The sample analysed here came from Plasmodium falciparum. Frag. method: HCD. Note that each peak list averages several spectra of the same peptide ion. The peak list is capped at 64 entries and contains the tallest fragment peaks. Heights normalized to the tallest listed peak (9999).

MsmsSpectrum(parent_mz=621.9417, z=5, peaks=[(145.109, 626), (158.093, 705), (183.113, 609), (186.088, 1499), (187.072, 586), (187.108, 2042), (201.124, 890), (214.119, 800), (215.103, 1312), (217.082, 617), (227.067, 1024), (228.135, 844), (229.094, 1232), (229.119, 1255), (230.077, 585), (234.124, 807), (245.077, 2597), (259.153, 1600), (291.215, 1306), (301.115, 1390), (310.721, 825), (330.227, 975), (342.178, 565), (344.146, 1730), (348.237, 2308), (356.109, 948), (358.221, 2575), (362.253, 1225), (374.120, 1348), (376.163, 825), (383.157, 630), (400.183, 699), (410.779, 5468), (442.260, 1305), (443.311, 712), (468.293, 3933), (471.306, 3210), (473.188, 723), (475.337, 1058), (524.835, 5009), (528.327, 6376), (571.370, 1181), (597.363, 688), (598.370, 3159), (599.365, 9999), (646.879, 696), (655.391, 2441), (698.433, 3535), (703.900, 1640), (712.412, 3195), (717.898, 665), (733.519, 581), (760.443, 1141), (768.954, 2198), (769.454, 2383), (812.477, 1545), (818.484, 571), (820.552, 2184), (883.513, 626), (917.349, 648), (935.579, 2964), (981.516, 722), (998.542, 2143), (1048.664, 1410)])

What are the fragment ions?
291.215 [y1], 348.237 [y2], 310.721 [y3++], 733.519 [y4], 820.552 [y5], 410.779 [y5++], 935.579 [y6], 468.293 [y6++], 1048.664 [y7], 524.835 [y7++], 598.370 [y8++], 655.391 [y9++], 712.412 [y10++], 768.954 [y11++], 818.484 [y12++], 259.153 [b1], 358.221 [b2], 471.306 [b3], 528.327 [b4], 599.365 [b5], 698.433 [b6], 812.477 [b7], 883.513 [b8], 998.542 [b9], 646.879 [y9-NH3++], 703.900 [y10-NH3++], 760.443 [y11-NH3++], 981.516 [b9-NH3], 330.227 [a2], 443.311 [a3], 571.370 [a5], 158.093 [int NA-CO], 183.113 [int SL-H2O], 186.088 [int NA], 187.072 [int AD], 187.108 [int DV-CO], 201.124 [int SL], 214.119 [int VN], 215.103 [int DV], 217.082 [int ED-CO], 227.067 [int ED-H2O], 228.135 [int LN], 229.094 [int NN], 229.119 [int VE], 245.077 [int ED], 301.115 [int NAD], 342.178 [int LNN], 344.146 [int DVE], 356.109 [int EDE-H2O], 374.120 [int EDE], 376.163 [int NNF], 400.183 [int VNAD], 473.188 [int VEDE], 145.109 [intact tag], 769.454 [y11++ M+1]

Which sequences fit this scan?
[+144.1021]-NVLGAVNADVEDEVLNNFIDSLK[+144.1021]GK[+144.1021]
Confidence: confident

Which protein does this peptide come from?
Large ribosomal subunit protein P2 (MAL3P3.19, O00806), residues 27 to 51.

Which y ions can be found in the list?
y1, y2, y3, y4, y5, y6, y7, y8, y9, y10, y11 and y12.

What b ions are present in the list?
b1, b2, b3, b4, b5, b6, b7, b8 and b9.